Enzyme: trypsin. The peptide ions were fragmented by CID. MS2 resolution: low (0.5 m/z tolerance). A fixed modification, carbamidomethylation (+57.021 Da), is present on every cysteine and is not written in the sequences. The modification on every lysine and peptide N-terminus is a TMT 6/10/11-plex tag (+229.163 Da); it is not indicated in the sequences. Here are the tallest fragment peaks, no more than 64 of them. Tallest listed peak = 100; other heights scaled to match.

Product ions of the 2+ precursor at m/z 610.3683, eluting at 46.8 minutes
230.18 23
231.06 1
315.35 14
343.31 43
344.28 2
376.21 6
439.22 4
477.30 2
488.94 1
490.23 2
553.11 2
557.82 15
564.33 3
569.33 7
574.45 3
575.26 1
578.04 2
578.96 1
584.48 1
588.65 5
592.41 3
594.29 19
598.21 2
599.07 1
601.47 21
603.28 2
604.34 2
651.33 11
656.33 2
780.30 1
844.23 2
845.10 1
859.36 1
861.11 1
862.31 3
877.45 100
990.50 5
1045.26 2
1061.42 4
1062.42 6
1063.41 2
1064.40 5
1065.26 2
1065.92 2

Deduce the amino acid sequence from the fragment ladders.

Precursor at m/z 610.3683 and 2+, hence neutral mass 1218.722 Da.

Start at 19.018 (water plus a proton) and follow the y series from the C-terminus:
y1 376.21: +357.19 = K(+229.16)
y2 477.30: +101.09 = T
y3 564.33: +87.03 = S
y4 651.33: +87.00 = S
y6 877.45: +226.12 = tentatively E + P, or L/I + L/I, order unknown
Remainder from the last y ion to MH+: 342.28 = L/I with the terminal +229.16

Series: b; read from: N-terminus; start: a proton (1.007):
b1 343.31: +342.30 = L/I with the terminal +229.16
b3 569.33: +226.02 = tentatively E + P, or L/I + L/I, order unknown
b4 656.33: +87.00 = S
Beyond the last b ion, up to the whole peptide (MH+, less water): 545.39 = residues not identified by this step

From these steps alone: L[226.02]SSTK. L is written for L/I.

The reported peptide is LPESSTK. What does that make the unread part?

PE accounts for the 226.02 gap (calc. 226.095).
Total: 1218.723 Da calculated, 1218.722 Da from the precursor.

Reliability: 98%
Peak identities:
- 376.21: y1
- 477.30: y2
- 564.33: y3
- 651.33: y4
- 877.45: y6
- 439.22: y6++
- 343.31: b1
- 569.33: b3
- 656.33: b4
- 315.35: a1
- 601.47: precursor-H2O++